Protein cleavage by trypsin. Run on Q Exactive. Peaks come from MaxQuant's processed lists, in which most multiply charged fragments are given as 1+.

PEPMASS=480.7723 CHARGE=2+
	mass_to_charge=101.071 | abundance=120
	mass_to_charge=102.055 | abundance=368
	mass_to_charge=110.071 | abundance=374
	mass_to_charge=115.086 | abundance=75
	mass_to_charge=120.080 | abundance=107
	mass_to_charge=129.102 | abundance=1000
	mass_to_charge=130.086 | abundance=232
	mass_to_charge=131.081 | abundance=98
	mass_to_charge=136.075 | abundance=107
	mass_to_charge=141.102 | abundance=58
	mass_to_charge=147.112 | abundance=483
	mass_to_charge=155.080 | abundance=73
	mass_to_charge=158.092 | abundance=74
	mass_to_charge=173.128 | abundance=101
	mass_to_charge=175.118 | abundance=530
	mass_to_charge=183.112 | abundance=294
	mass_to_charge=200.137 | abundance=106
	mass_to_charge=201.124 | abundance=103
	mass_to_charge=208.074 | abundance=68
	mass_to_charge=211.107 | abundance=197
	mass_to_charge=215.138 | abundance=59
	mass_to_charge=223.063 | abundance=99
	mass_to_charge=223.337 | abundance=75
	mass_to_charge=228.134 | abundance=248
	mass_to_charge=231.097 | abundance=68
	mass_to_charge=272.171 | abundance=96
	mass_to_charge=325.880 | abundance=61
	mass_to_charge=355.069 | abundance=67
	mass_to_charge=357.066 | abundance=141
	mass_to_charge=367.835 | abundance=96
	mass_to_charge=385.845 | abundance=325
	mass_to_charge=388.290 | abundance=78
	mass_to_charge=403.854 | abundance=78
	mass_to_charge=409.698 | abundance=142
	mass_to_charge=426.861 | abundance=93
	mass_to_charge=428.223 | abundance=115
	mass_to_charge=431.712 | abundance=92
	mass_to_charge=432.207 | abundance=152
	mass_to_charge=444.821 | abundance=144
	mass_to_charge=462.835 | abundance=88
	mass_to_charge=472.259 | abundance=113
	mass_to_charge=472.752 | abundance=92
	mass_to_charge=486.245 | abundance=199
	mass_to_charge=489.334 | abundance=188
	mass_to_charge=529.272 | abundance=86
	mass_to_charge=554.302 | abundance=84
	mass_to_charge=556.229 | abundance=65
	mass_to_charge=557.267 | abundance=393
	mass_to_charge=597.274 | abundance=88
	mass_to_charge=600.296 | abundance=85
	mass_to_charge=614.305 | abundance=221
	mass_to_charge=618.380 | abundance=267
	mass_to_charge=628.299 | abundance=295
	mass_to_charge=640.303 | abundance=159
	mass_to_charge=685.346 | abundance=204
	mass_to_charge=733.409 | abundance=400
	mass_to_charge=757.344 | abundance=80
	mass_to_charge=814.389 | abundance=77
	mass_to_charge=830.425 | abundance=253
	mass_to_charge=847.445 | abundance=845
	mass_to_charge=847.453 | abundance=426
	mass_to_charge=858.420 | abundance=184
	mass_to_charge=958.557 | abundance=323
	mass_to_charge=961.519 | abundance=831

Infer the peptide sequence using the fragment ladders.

At charge 2+, a precursor m/z of 480.7723 gives a neutral mass of 959.530 Da.

Take water plus a proton (19.018) as the start and read the y series from the C-terminus:
y1 147.112: +128.094 = K
y3 388.290: +241.178 = a gap that could be K + L/I
y4 489.334: +101.044 = T
y5 618.380: +129.046 = E
y6 733.409: +115.029 = D
y7 847.453: +114.044 = N
The whole peptide (MH+) lies 113.08 above the last y ion, matching L/I

Partial sequence: LNDET<241.178>K. I and L are not distinguished.

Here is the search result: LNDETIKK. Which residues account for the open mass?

IK accounts for the 241.178 gap (calc. 241.179).
Peptide mass: 959.529 Da (calculated).

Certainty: 99%
Peaks accounted for:
129.10: y1-H2O+
147.11: y1+
847.45: y7+
733.41: y6+
102.06: immonium E
618.38: y5+
830.43: y7-NH3+
228.13: b2+
130.09: y1-NH3+
211.11: b2-NH3+
489.33: y4+
472.26: precursor-NH3++
200.14: a2+
388.29: y3+
556.23: b5-NH3+